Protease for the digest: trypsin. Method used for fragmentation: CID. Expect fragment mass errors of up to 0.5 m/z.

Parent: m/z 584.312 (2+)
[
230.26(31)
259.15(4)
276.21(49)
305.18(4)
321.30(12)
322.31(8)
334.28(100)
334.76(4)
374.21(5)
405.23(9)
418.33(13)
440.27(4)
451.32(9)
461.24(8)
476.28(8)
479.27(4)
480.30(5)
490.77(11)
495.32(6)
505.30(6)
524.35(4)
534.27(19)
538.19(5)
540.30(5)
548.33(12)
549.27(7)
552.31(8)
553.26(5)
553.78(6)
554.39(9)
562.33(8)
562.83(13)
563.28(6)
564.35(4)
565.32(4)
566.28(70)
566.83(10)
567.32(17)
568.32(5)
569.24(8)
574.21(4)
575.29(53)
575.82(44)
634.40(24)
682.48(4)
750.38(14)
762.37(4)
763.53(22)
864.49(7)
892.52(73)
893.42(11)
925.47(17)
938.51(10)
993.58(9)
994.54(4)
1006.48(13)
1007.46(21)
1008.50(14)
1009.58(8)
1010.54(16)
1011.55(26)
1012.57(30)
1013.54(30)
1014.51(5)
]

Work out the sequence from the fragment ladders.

For precursor m/z 584.312 and charge 2+: neutral mass 1166.609 Da.

In the y series, reading runs from the C-terminus and begins at water plus a proton (19.018):
y2 276.21: +257.19 = a gap consistent with A + W, or C(+57.02) + P, or E + Q, or R + T
y3 405.23: +129.02 = E
y4 534.27: +129.04 = E
y6 750.38: +216.11 = a gap consistent with D + T, or E + S
What remains between the final y ion and the whole peptide (MH+)? 417.24 = L/I with the terminal +304.21

We read the b series from the N-terminus, starting from a proton (1.007):
b1 418.33: +417.32 = L/I with the terminal +304.21
b2 505.30: +86.97 = S
b3 634.40: +129.10 = E
b4 763.53: +129.13 = E
b5 892.52: +128.99 = E
b6 993.58: +101.06 = T
From: last b ion; to: whole peptide (MH+ - H2O); difference: 156.03 = R

Peptide matched to the spectrum: [+304.2071]-LSEEETR, computed mass 1166.610 Da. Note that the steps do not separate L from I.

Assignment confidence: confident
Interpreted peaks:
276.21	y2
405.23	y3
534.27	y4
750.38	y6
418.33	b1
505.30	b2
634.40	b3
763.53	b4
892.52	b5
993.58	b6
259.15	y2-17
864.49	a5
575.29	precursor-18(2+)
893.42	b5 iso1
994.54	b6 iso1